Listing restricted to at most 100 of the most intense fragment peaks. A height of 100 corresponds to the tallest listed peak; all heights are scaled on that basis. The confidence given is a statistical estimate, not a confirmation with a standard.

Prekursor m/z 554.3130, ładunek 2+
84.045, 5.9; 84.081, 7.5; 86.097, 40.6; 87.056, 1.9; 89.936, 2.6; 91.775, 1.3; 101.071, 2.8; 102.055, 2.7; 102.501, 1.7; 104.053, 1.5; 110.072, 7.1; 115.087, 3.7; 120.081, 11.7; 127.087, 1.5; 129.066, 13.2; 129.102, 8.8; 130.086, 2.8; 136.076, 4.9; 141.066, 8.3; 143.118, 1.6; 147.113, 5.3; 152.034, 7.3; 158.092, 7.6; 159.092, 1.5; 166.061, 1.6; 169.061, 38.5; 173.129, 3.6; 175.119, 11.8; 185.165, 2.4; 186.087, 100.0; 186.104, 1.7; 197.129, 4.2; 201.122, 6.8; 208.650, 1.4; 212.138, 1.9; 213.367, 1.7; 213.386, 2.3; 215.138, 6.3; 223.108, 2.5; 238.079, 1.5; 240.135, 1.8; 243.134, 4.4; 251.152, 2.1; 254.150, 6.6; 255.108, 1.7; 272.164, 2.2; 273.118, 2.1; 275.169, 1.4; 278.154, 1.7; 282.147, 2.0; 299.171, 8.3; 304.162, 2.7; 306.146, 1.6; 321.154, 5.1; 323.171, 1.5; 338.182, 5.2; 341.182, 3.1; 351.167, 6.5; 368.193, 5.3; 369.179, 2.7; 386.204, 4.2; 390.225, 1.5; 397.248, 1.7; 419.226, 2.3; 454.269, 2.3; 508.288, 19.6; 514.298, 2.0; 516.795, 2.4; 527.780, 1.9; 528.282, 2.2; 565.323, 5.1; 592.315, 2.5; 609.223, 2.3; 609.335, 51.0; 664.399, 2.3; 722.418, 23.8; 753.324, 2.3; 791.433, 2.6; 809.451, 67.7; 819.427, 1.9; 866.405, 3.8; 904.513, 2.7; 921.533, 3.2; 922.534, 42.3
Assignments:
| m/z | ion |
|---|---|
| 175.119 | y1 +R |
| 338.182 | y2 +Y |
| 508.288 | y4 +GL |
| 609.335 | y5 +T |
| 722.418 | y6 +I |
| 809.451 | y7 +S |
| 922.534 | y8 +L |
| 186.087 | b2 +GQ |
| 299.171 | b3 +L |
| 386.204 | b4 +S |
| 321.154 | y2-NH3 |
| 592.315 | y5-NH3 |
| 791.433 | y7-H2O |
| 516.795 | y9-H2O++ |
| 169.061 | b2-NH3 |
| 282.147 | b3-NH3 |
| 368.193 | b4-H2O |
| 369.179 | b4-NH3 |
| 158.092 | a2 |
| 173.129 | internal LS-CO |
| 197.129 | internal IT-H2O |
| 201.122 | internal LS |
| 215.138 | internal IT |
| 84.045 | imm. Q-NH3 |
| 86.097 | imm. L/I |
| 101.071 | imm. Q |
| 136.076 | imm. Y |
Peptide candidates: {"GQLSITGLYR": "99%"}
PTMs: none | Molecular formula: C49H82N14O15 | Theoretical neutral mass: 1106.6084 Da | Mass error: +2.7 ppm | Backbone bonds with an ion: 7 of 9 | Neutral mass: 1106.611 Da | Residues whose order the peaks leave open: G1-Q2, G7-L8

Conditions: Source species: Maribacter sp. MAR_2009_72. The sample: strain: MAR_2009_72 (DSM 29384); material: cells; medium: HaHa_100V with 0.3 g/L casamino acids; treatment: galactose; dose: 2 g/L; time: harvest at OD600 0.25. Proteolysis was carried out with trypsin. Spectra were recorded on Q Exactive HF using HCD fragmentation.